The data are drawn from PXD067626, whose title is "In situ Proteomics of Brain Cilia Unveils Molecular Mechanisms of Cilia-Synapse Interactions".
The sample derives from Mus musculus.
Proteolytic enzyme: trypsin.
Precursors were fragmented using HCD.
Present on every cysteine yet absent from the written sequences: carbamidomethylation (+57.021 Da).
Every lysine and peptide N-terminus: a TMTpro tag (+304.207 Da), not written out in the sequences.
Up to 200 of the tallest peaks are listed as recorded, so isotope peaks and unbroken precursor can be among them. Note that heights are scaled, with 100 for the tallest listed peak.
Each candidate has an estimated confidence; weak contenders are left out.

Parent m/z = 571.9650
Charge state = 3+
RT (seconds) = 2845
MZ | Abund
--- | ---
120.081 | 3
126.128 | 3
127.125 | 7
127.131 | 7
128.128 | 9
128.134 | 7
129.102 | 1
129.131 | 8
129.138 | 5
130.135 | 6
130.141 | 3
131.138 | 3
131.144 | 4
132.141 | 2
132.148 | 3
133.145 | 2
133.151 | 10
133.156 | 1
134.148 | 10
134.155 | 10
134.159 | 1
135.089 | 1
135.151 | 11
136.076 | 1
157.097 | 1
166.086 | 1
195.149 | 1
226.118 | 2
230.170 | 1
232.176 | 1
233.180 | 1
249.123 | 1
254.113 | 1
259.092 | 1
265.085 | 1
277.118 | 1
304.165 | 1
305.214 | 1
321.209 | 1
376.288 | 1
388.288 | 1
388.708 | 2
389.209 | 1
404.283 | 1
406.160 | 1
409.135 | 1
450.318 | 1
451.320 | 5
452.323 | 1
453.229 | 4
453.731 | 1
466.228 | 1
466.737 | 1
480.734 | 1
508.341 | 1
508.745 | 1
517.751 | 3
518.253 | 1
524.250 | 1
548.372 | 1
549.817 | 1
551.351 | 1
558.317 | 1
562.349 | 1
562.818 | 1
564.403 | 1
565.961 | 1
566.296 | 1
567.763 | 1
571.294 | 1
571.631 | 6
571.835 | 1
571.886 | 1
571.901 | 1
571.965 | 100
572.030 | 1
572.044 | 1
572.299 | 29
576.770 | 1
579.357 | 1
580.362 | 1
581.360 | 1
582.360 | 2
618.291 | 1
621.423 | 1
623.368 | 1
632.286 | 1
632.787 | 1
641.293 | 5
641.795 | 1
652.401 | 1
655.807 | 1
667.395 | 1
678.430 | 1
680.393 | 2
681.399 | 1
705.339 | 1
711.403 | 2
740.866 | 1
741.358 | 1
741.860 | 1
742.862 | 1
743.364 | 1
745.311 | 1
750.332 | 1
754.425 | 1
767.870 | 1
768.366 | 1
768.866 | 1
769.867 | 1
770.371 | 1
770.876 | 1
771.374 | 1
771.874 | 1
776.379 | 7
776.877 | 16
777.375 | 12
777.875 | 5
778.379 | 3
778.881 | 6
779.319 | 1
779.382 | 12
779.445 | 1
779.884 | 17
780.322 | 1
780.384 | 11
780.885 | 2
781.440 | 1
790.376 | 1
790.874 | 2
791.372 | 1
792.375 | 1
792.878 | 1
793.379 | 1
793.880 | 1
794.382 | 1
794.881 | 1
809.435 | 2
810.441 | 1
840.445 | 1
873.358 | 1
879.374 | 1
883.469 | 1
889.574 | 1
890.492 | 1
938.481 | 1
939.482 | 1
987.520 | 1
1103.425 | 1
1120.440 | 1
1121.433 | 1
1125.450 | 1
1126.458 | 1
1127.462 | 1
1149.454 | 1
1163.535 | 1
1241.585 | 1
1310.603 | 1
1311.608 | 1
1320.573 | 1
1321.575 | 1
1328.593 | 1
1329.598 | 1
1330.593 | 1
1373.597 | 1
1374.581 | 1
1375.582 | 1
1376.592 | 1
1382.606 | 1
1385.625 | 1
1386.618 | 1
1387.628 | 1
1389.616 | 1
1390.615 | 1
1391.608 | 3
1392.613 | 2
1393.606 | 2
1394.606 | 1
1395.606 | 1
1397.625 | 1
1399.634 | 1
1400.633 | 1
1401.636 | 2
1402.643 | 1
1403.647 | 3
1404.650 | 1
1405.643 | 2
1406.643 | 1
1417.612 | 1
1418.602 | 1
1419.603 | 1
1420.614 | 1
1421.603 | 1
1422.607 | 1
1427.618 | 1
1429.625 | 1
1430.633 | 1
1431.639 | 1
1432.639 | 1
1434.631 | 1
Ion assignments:
y1: 451.320
y2: 580.362
y3: 667.395
y4: 754.425
y5(2+): 453.229
y6(2+): 517.751
y7: 1163.535
y8: 1310.603
y8(2+): 655.807
b1: 404.283
b2: 551.351
b3: 680.393
b4: 809.435
y2-H2O: 562.349
y6-H2O(2+): 508.745
a1: 376.288
a3: 652.401
a4: 781.440
p-H2O(3+): 565.961
p(3+): 571.965
immonium F: 120.081
whole tag: 305.214
reporter ion: 126.128
reporter ion: 127.125
reporter ion: 127.131
reporter ion: 128.128
reporter ion: 128.134
reporter ion: 129.131
reporter ion: 129.138
reporter ion: 130.135
reporter ion: 130.141
reporter ion: 131.138
reporter ion: 131.144
reporter ion: 132.141
reporter ion: 132.148
reporter ion: 133.145
reporter ion: 133.151
reporter ion: 133.156
reporter ion: 134.148
reporter ion: 134.155
reporter ion: 134.159
reporter ion: 135.151
y1 isotope: 452.323
y5(2+) isotope: 453.731
y6(2+) isotope: 518.253
p-H2O(3+) isotope: 566.296
p(3+) isotope: 572.299
y2 isotope: 581.360
b3 isotope: 681.399
b4 isotope: 810.441
y8 isotope: 1311.608
Proposed sequence: VFEEESSEK plus a sodium ion in place of a proton (+21.982 Da), site not determined, probability 0.90
Source protein: Versican core protein (Vcan, Q62059) | Protein positions: 1212-1220 | Observed mass: 1712.873 Da